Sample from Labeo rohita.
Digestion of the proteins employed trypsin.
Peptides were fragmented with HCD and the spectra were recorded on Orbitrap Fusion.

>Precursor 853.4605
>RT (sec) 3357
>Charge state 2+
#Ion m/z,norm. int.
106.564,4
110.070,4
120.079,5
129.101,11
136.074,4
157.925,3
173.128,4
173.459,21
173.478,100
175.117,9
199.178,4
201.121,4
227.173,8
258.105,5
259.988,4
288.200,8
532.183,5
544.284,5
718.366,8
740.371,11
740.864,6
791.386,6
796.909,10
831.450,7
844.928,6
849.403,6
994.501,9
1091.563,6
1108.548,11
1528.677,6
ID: ILAGDKNYITAEELR, probability 0.99
Error: +1.1 ppm | Share of listed intensity explained: 27% | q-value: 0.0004 | Protein match: Alpha-actinin-4 isoform X2 (ROHU_006210, A0A498MXB9) | Measured neutral mass: 1704.906 Da | Residues whose order the peaks leave open: A3-K6, N7-Y8, T10-E13
Assigned peaks: 136.074 (imm. Y), 175.117 (y1), 199.178 (a2), 227.173 (b2), 288.200 (y2), 718.366 (y6), 740.371 (y13 2+), 796.909 (y14 2+), 831.450 (y7), 1108.548 (y9)